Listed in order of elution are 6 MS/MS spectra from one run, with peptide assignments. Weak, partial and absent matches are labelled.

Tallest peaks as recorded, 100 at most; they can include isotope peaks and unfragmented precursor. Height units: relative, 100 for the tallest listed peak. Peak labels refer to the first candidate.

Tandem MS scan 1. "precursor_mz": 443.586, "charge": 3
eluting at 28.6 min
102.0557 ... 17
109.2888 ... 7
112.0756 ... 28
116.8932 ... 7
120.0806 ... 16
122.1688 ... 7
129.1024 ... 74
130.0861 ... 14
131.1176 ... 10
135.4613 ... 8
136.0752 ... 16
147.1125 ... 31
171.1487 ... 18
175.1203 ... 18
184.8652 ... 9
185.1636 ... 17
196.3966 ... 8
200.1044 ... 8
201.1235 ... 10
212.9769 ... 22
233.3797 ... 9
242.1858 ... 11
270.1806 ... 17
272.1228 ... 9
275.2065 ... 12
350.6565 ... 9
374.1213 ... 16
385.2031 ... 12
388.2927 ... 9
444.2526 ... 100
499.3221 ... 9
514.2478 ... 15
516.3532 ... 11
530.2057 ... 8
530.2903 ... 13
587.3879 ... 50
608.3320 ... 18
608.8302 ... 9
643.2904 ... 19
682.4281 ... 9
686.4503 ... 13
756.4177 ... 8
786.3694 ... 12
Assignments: 147.1125 is y1+; 275.2065 is y2+; 388.2927 is y3+; 516.3532 is y4+; 587.3879 is y5+; 686.4503 is y6+; 530.2903 is y9++; 270.1806 is b2+; 385.2031 is b3+; 514.2478 is b4+; 643.2904 is b5+; 129.1024 is y1-H2O+; 130.0861 is y1-NH3+; 499.3221 is y4-NH3+; 242.1858 is a2+; 374.1213 is int(DEE); 102.0557 is E immonium
Interpretation: (fo)-LKDEEVAQLKK
Confidence: good, 85%
Alternatives: another sequence or form (speculative, 15%)
Monoisotopic mass: 1327.7347 Da
Bonds covered: 9 of 10
Order taken from the database: L1-K2

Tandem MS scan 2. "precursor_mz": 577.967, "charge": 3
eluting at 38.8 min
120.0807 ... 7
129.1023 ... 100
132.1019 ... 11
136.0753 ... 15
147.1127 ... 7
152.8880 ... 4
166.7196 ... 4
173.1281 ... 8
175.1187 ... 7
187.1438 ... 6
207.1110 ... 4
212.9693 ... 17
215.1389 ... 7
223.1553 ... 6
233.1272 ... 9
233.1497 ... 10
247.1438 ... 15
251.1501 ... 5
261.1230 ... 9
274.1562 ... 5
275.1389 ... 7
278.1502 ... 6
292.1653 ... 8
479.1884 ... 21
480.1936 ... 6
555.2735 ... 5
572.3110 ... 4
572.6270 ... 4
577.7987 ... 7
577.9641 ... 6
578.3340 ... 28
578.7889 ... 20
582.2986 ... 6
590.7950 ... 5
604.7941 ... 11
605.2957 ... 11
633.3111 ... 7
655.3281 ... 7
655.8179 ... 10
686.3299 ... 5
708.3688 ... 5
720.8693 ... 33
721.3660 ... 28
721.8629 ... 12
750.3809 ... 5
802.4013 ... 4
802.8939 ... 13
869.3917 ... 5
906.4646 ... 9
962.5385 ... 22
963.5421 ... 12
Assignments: 132.1019 is y1+; 233.1497 is y2+; 962.5385 is y8+; 720.8693 is y11++; 802.4013 is y12++; 292.1653 is b2+; 750.3809 is b11++; 215.1389 is y2-H2O+; 582.2986 is y9-NH3++; 274.1562 is b2-H2O+; 275.1389 is b2-NH3+; 577.9641 is p+++; 136.0753 is Y immonium; 721.3660 is y11++ isotope; 721.8629 is y11++ 2nd isotope; 963.5421 is y8+ isotope
Interpretation: KYPYW(diox)PHRPIETL
Confidence: tentative, 40%
Alternatives: another sequence or form (tentative, 60%)

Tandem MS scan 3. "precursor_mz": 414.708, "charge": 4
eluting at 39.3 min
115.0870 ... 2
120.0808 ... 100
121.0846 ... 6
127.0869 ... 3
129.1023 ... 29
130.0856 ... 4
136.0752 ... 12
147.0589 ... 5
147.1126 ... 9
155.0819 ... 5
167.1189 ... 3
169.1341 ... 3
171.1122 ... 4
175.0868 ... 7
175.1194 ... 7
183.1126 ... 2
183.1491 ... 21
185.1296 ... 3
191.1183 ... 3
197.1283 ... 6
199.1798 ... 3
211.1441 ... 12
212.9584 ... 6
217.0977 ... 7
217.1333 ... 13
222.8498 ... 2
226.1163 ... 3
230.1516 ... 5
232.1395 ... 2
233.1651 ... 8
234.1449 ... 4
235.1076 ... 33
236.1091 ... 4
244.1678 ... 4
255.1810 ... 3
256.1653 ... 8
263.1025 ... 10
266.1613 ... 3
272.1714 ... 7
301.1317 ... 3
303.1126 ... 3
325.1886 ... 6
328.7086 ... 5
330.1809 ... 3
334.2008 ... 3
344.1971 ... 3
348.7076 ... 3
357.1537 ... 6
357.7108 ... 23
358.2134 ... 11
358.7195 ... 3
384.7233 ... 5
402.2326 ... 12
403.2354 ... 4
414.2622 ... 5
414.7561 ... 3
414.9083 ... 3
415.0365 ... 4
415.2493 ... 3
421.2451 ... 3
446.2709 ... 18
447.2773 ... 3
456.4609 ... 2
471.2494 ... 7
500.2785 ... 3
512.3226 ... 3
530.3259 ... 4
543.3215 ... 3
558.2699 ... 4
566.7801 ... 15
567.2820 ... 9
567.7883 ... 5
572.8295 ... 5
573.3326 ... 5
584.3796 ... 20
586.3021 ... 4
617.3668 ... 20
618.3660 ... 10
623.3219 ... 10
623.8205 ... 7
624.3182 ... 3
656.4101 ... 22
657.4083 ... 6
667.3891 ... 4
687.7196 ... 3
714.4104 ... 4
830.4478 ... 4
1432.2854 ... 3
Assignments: 147.1126 is y1+; 234.1449 is y2+; 402.2326 is y4+; 530.3259 is y5+; 667.3891 is y6+; 334.2008 is y6++; 830.4478 is y7+; 566.7801 is y9++; 623.3219 is y10++; 263.1025 is b2+; 129.1023 is y1-H2O+; 130.0856 is y1-NH3+; 512.3226 is y5-H2O+; 325.1886 is y6-H2O++; 471.2494 is y8-NH3++; 558.2699 is y9-NH3++; 235.1076 is a2+; 266.1613 is int(HK); 303.1126 is int(C(pam)Q); 120.0808 is F immonium; 136.0752 is Y immonium; 121.0846 is F immonium isotope; 236.1091 is a2+ isotope; 403.2354 is y4+ isotope; 567.2820 is y9++ isotope; 567.7883 is y9++ 2nd isotope; 623.8205 is y10++ isotope; 624.3182 is y10++ 2nd isotope
Interpretation: FDFLC(pam)QYHKPASK picked at isotope +1
Confidence: firm, 99%
Monoisotopic mass: 1653.7973 Da
Bonds covered: 9 of 12
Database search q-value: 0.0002
Species: Bos taurus
Order taken from the database: F1-D2, C5-Q6, P10-A11

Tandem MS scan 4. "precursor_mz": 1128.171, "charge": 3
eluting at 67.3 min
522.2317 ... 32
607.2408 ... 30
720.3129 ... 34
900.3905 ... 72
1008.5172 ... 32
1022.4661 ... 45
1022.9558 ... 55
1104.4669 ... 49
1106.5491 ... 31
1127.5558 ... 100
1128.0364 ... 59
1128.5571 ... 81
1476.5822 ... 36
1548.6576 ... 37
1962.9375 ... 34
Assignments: 522.2317 is y4+; 900.3905 is y7+; 1104.4669 is y9+; 1476.5822 is y13+; 607.2408 is b5+; 720.3129 is b6+
Interpretation: SEFDQIDTSNPNC(pam)VVIADAGEGFSYQNM(ox)NK picked at isotope +2
Confidence: tentative, 55%
Alternatives: another sequence or form (tentative, 45%)

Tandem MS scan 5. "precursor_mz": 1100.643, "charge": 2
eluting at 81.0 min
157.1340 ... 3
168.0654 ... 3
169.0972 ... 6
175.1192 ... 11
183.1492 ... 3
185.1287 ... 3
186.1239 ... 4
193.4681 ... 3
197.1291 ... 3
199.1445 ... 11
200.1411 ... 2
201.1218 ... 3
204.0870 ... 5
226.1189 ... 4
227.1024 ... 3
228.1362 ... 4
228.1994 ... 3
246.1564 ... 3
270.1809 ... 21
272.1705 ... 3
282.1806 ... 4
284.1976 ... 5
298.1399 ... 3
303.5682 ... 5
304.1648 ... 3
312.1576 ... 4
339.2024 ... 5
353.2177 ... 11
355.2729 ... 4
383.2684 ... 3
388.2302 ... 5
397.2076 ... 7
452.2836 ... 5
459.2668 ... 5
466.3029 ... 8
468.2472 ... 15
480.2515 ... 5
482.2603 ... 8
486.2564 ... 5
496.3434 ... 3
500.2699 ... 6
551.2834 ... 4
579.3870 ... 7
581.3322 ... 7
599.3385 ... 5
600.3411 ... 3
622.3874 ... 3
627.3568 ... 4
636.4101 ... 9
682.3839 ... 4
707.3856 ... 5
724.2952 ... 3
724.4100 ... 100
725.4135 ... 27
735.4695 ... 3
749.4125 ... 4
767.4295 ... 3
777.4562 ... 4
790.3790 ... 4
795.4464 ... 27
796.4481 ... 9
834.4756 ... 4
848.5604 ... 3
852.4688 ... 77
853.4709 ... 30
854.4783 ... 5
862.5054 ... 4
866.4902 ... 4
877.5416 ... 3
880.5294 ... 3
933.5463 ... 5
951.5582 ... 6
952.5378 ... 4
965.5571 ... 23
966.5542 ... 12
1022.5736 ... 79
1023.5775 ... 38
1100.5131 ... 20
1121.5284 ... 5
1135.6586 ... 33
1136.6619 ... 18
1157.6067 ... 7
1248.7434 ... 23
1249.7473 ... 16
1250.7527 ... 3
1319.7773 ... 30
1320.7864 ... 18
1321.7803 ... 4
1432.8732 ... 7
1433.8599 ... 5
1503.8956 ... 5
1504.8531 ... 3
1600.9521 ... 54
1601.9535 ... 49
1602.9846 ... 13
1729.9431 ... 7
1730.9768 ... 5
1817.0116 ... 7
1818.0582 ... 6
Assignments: 175.1192 is y1+; 246.1564 is y2+; 388.2302 is y4+; 459.2668 is y5+; 627.3568 is y7+; 724.4100 is y8+; 795.4464 is y9+; 852.4688 is y10+; 965.5571 is y11+; 1022.5736 is y12+; 1135.6586 is y13+; 1248.7434 is y14+; 1319.7773 is y15+; 1432.8732 is y16+; 1503.8956 is y17+; 1600.9521 is y18+; 199.1445 is b2+; 270.1809 is b3+; 383.2684 is b4+; 599.3385 is b6+; 767.4295 is b8+; 951.5582 is b10+; 707.3856 is y8-NH3+; 452.2836 is b5-H2O+; 581.3322 is b6-H2O+; 749.4125 is b8-H2O+; 862.5054 is b9-H2O+; 933.5463 is b10-H2O+; 355.2729 is a4+; 157.1340 is int(AL-CO); 169.0972 is int(PA); 185.1287 is int(AL); 201.1218 is int(LS); 226.1189 is int(GAP); 227.1024 is int(EP); 228.1362 is int(GLG); 282.1806 is int(PAL); 284.1976 is int(VAL); 298.1399 is int(EPA); 339.2024 is int(LGAP); 353.2177 is int(PALA); 466.3029 is int(PALAL); 579.3870 is int(PALALL); 600.3411 is b6+ isotope; 725.4135 is y8+ isotope; 796.4481 is y9+ isotope; 853.4709 is y10+ isotope; 854.4783 is y10+ 2nd isotope; 966.5542 is y11+ isotope; 1023.5775 is y12+ isotope; 1136.6619 is y13+ isotope; 1249.7473 is y14+ isotope; 1250.7527 is y14+ 2nd isotope; 1320.7864 is y15+ isotope; 1321.7803 is y15+ 2nd isotope; 1601.9535 is y18+ isotope
Interpretation: VVALSEPALALLGLGAPPAAAAAR picked at isotope +1
Confidence: firm, 99%
Monoisotopic mass: 2198.2787 Da
Bonds covered: 19 of 23
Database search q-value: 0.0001
Species: Bos taurus
Order taken from the database: S5-E6, P18-A19

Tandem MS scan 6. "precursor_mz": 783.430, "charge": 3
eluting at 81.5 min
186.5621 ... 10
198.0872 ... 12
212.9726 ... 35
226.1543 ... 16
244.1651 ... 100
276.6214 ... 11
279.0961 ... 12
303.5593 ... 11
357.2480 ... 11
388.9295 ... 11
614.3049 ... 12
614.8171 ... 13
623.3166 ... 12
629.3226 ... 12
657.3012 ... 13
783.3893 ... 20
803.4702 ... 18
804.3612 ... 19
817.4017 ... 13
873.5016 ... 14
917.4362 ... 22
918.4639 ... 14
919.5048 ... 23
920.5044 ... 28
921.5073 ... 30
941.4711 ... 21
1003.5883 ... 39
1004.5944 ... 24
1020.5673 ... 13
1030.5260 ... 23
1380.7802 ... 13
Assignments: 244.1651 is y2+; 357.2480 is y3+; 803.4702 is y7+; 1003.5883 is y9+; 279.0961 is b2+; 657.3012 is b5+; 804.3612 is b6+; 917.4362 is b7+; 1030.5260 is b8+; 623.3166 is b10++; 226.1543 is y2-H2O+; 614.3049 is b10-H2O++; 1004.5944 is y9+ isotope
Interpretation: YDQIHFILNTVSLM(ox)SVLIPK picked at isotope +1
Confidence: firm, 99%
Monoisotopic mass: 2346.2657 Da
Bonds covered: 10 of 19
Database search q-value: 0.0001
Species: Bos taurus
Order taken from the database: Y1-D2, Q3-H5, N9-T10, S12-L13, M14-L17, P19-K20

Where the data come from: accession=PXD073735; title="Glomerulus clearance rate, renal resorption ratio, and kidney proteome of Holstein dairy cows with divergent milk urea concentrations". The material is from Bos taurus. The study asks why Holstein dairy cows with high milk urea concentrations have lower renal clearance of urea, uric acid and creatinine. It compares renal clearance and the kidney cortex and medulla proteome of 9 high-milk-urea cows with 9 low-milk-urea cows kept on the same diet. Conditions of this sample: strain: German Holstein; material: kidney cortex and medulla; medium: total mixed ration, 15% crude protein. Digestion of the proteins employed trypsin. These spectra were measured on Q Exactive HF.